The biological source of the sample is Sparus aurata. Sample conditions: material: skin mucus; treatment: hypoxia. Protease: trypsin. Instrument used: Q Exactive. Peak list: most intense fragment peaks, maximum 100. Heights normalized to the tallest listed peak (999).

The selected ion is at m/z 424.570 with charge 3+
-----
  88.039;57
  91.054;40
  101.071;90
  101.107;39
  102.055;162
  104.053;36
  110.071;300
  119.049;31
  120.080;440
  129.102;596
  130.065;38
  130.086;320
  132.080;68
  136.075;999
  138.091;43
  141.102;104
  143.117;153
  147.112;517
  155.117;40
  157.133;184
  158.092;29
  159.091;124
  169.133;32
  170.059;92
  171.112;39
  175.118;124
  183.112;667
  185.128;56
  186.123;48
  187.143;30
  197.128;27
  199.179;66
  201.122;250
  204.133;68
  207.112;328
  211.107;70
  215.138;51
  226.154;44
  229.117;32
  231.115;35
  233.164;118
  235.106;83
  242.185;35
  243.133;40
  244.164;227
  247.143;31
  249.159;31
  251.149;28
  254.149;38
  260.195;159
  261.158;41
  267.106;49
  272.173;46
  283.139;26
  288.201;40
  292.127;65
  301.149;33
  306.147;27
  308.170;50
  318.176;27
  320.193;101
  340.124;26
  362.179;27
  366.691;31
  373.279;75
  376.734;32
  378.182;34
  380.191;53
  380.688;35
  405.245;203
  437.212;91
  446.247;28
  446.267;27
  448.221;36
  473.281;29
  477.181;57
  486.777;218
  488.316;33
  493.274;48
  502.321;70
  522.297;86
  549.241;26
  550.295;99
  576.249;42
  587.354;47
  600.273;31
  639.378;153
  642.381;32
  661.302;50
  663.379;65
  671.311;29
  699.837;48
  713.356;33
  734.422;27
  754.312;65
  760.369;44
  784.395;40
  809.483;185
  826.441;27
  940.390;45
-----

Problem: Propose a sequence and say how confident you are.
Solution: EVAYGLHELLK
Confidence in the match: very strong, 99%

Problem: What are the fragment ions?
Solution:
- imm Y, 136.075
- y1-H2O, 129.102
- y1, 147.112
- y1-NH3, 130.086
- imm H, 110.071
- a2, 201.122
- y8(2+), 486.777
- y7(2+), 405.245
- y7, 809.483
- a1, 102.055
- y2, 260.195
- y5, 639.378
- y5(2+), 320.193
- internal GLHE, 437.212
- y9(2+), 522.297
- y3, 373.279
- b2-H2O, 211.107
- y4, 502.321
- internal AYG, 292.127
- internal LHE, 380.191
- internal GLH, 308.170
- internal LHEL, 493.274
- imm K, 101.107
- y2-H2O, 242.185
- y6(2+), 376.734
- b2, 229.117
- y3(2+), 187.143
- internal LHE-H2O, 362.179